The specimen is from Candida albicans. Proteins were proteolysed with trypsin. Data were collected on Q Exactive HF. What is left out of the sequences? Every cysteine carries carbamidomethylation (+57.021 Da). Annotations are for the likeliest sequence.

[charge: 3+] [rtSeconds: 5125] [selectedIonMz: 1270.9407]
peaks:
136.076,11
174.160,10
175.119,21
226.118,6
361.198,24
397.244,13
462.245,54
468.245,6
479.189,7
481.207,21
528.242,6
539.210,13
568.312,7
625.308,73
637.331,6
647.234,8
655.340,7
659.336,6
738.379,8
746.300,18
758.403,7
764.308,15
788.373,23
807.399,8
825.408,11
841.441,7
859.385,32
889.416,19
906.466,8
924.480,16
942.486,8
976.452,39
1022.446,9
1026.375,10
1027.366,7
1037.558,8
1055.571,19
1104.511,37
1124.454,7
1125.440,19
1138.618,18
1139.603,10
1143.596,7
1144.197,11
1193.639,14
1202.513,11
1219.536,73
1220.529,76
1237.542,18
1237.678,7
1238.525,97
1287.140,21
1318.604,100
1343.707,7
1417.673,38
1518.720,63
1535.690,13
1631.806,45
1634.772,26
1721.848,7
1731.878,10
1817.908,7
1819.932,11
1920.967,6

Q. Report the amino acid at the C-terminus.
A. Arginine, R.

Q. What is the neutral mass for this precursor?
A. From (m/z − 1.00728) × 3 we get 3809.800 Da.

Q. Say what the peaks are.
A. 175.119 y1 +R | 361.198 y2 +W | 462.245 y3 +T | 625.308 y4 +Y | 788.373 y5 +Y | 889.416 y6 +T | 976.452 y7 +S | 1104.511 y8 +Q | 1219.536 y9 +D | 1318.604 y10 +V | 1417.673 y11 +V | 1518.720 y12 +T | 1631.806 y13 +I | 1817.908 y15 +SV | 1287.140 y24^2 | 764.308 b7 | 1026.375 b9 +N[+0.9840]M[+15.9949] | 1125.440 b10 +V | 1238.525 b11 +I | 1535.690 b14 +PTV | 1634.772 b15 +V | 1202.513 y9-NH3 | 807.399 y13-H2O^2 | 746.300 b7-H2O | 397.244 int(PTVV) | 647.234 int(PGTEN[+0.9840]M[+15.9949]) | 136.076 imm(Y)

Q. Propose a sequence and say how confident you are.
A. TDYPGTEN[+0.9840]M[+15.9949]VIPTVVGGGSTSVITVVDQSTYYTWR (firm)

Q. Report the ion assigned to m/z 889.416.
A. m/z: 889.416 | Ion: y6 | Description: the last 6 residues (TYYTWR), charge 1+

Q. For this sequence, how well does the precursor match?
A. +0.5 ppm, based on a calculated m/z of 1270.9400.

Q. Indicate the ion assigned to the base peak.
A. At m/z 1318.604 the ion is y10, which denotes the last 10 residues (VDQSTYYTWR), charge 1+.

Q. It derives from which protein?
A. Secreted beta-glucosidase SUN41 (SUN41, Q59NP5), residues 275 to 309.